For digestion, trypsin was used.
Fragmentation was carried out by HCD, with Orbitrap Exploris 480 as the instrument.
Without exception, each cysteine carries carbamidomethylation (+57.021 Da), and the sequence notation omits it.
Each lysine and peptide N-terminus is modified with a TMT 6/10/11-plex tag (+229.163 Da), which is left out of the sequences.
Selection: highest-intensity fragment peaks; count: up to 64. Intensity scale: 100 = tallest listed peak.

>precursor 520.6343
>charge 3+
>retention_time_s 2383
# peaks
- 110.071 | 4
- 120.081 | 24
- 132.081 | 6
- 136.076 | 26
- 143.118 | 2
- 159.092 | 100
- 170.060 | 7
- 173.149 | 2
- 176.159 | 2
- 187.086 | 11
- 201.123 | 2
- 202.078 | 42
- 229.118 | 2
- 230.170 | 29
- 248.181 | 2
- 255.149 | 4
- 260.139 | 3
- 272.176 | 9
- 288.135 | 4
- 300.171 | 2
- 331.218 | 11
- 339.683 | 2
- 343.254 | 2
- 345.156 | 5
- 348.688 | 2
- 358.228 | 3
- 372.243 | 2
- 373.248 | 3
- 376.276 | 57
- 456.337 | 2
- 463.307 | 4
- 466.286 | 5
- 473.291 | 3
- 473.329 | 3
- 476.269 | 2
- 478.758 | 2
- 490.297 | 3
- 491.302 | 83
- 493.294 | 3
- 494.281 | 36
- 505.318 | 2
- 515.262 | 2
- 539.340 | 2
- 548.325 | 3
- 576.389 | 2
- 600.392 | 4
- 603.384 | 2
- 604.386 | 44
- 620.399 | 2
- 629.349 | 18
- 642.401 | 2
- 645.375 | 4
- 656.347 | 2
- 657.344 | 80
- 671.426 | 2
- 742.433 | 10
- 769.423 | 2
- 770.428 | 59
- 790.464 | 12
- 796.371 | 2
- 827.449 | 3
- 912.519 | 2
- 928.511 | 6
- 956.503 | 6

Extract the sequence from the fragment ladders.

Since the precursor at m/z 520.6343 has charge 3+, its neutral mass is 1558.881 Da.

y series, C-terminal end first, starting from the mass of water plus a proton (19.018):
y1 376.276: +357.258 = K(+229.16)
y2 491.302: +115.026 = D
y3 604.386: +113.084 = L/I
y4 790.464: +186.078 = W
From the end of the y ladder to the whole peptide (MH+): 769.42 = unidentified residues

b-ion series, N-terminus onward, starting at 1.007 (a proton):
b1 331.218: +330.211 = T with the terminal +229.16
b2 494.281: +163.063 = Y
b3 657.344: +163.063 = Y
b4 770.428: +113.084 = L/I
b5 956.503: +186.075 = W
What is left from the last b ion to MH+ less water: 585.37 = unidentified residues

The matched peptide is TYYLWIDK, calculated mass 1558.880 Da. The masses do not tell L from I, so that choice is not read from the ladders.

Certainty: 0.99
Annotated peaks: 376.276: y1, 491.302: y2, 604.386: y3, 790.464: y4, 331.218: b1, 494.281: b2, 657.344: b3, 770.428: b4, 956.503: b5, 473.291: y2-H2O, 476.269: b2-H2O, 466.286: a2, 629.349: a3, 742.433: a4, 928.511: a5, 201.123: int. ID-CO, 229.118: int. ID, 272.176: int. LW-CO, 300.171: int. LW, 136.076: immonium Y, 159.092: immonium W, 230.170: tag ion